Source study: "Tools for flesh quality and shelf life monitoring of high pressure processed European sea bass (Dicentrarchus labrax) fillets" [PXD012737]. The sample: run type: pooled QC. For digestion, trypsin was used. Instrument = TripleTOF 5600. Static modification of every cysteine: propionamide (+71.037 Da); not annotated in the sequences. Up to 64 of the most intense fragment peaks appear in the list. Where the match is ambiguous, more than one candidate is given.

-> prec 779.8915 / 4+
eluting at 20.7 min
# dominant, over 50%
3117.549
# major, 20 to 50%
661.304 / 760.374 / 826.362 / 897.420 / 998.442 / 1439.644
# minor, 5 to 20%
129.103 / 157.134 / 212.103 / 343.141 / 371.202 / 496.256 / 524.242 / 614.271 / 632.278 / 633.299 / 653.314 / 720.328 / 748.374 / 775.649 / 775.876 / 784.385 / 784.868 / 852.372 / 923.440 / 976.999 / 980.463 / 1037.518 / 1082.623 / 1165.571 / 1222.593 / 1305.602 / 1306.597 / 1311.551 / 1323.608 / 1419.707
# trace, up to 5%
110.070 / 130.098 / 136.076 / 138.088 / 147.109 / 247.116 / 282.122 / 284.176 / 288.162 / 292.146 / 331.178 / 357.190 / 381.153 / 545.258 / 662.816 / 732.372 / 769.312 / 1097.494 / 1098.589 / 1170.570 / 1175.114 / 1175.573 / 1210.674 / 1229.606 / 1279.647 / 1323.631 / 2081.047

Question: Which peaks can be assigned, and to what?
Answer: 284.176 = y2 +HK, 371.202 = y3 +S, 545.258 = y4 +C, 632.278 = y5 +S, 826.362 = y7 +GH, 998.442 = y9 +TA, 1097.494 = y10 +V, 1439.644 = y13 +PNM, 720.328 = y13++, 784.385 = y14++ +K, 2081.047 = y19, 524.242 = b5, 661.304 = b6 +H, 760.374 = b7 +V, 923.440 = b8 +Y, 1165.571 = b10 +LE, 1222.593 = b11 +G, 1323.631 = b12 +T, 129.103 = y1-H2O, 614.271 = y5-H2O, 775.876 = y14-NH3++, 1170.570 = y21-NH3++, 1305.602 = b12-H2O, 653.314 = b12-H2O++, 157.134 = a2, 775.649 = precursor-NH3++++, 212.103 = int. PN, 343.141 = int. PNM, 110.070 = H immonium, 136.076 = Y immonium

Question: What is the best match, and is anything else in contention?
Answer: ALSDHHVYLEGTLLKPNMVTAGHSCSHK
Match confidence: confident, 99%
Next best: none found